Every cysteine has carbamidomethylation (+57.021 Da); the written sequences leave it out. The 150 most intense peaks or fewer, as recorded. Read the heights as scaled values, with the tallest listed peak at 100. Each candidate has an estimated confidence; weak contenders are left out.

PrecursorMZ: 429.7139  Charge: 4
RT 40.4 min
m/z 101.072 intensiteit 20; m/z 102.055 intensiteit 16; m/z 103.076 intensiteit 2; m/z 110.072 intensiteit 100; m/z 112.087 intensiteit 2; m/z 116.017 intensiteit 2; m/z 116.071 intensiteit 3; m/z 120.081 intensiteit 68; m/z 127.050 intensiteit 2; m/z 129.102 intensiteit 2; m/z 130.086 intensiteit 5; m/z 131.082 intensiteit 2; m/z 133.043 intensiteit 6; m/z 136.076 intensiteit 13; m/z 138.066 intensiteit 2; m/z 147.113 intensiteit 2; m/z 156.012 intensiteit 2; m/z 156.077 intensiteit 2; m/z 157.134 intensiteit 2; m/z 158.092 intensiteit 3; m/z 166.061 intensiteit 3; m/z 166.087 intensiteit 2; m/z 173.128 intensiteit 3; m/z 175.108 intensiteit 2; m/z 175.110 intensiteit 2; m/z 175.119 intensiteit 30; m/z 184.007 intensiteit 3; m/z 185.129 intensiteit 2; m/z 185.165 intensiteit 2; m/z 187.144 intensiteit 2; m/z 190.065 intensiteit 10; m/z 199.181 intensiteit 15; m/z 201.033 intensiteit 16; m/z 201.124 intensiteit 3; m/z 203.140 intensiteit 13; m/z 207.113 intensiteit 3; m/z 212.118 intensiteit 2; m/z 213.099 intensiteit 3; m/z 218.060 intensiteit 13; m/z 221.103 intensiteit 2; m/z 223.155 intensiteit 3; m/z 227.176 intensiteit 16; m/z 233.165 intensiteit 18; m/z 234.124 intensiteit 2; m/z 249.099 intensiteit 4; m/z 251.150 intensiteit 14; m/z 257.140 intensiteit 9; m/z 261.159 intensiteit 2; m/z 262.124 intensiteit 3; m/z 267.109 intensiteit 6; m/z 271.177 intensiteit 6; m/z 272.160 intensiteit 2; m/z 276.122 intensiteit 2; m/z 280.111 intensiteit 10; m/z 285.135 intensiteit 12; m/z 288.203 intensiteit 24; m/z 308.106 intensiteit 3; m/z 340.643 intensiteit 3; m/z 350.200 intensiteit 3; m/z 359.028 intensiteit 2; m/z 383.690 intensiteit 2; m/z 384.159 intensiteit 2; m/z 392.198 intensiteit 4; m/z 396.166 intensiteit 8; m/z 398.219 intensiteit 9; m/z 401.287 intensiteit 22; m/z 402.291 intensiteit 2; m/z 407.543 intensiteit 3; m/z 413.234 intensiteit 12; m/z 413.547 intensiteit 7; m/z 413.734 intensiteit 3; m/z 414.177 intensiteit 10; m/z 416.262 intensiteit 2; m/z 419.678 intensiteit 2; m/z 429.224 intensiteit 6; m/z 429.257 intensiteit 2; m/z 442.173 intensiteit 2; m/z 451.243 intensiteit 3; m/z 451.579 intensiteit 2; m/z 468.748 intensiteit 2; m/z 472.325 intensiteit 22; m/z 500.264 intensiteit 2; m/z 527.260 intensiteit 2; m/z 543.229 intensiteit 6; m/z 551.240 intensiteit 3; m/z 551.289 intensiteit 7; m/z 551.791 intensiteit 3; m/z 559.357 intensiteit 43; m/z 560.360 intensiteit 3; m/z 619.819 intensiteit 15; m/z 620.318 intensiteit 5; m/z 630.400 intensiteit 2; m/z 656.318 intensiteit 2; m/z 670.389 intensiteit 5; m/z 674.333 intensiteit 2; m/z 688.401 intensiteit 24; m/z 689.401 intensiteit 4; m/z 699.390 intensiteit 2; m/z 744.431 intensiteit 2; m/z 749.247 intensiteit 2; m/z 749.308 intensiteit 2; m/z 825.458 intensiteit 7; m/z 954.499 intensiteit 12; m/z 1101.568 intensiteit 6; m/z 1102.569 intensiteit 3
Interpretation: GCFLHFEHESALIR - 99%
Modified residues: only the fixed ones; Elemental formula: C77H114N22O21S; Precursor error: +0.9 ppm; Explained intensity: 78%; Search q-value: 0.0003; Residues whose order the peaks leave open: G1-C2
Peak identities:
- imm E, 102.055
- imm H, 110.072
- imm R-NH3, 112.087
- imm F, 120.081
- imm C(cam), 133.043
- int(AL-CO), 157.134
- y1-NH3, 158.092
- y1, 175.119
- int(AL), 185.129
- a2, 190.065
- int(LI-CO), 199.181
- b2, 218.060
- int(LH-CO), 223.155
- int(LI), 227.176
- int(FL-CO), 233.165
- int(EH-H2O), 249.099
- int(LH), 251.150
- int(HF-CO), 257.140
- int(FL), 261.159
- int(EH), 267.109
- y2-NH3, 271.177
- int(SAL), 272.160
- int(CF-CO), 280.111
- int(HF), 285.135
- y2, 288.203
- int(CF), 308.106
- int(HFE-H2O), 396.166
- int(FLH), 398.219
- y3, 401.287
- y3 M+1, 402.291
- y7²⁺, 413.234
- y10³⁺, 413.547
- y7²⁺ M+1, 413.734
- int(HFE), 414.177
- y11³⁺, 451.243
- y11³⁺ M+1, 451.579
- y8-H2O²⁺, 468.748
- y4, 472.325
- y12³⁺, 500.264
- int(LHFE), 527.260
- int(HFEH), 551.240
- y9²⁺, 551.289
- y9²⁺ M+1, 551.791
- y5, 559.357
- y5 M+1, 560.360
- y10²⁺, 619.819
- y10²⁺ M+1, 620.318
- y6-H2O, 670.389
- y6, 688.401
- y6 M+1, 689.401
- y7, 825.458
- y8, 954.499
- y9, 1101.568
- y9 M+1, 1102.569

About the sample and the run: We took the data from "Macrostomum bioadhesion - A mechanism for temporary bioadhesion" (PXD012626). Sampled organism(s): Macrostomum lignano. Conditions of this sample: strain: DV1; material: tail tissue; extract: deglycosylated. Proteins were cut into peptides with trypsin. Tandem mass spectra were obtained on Q Exactive by means of HCD fragmentation.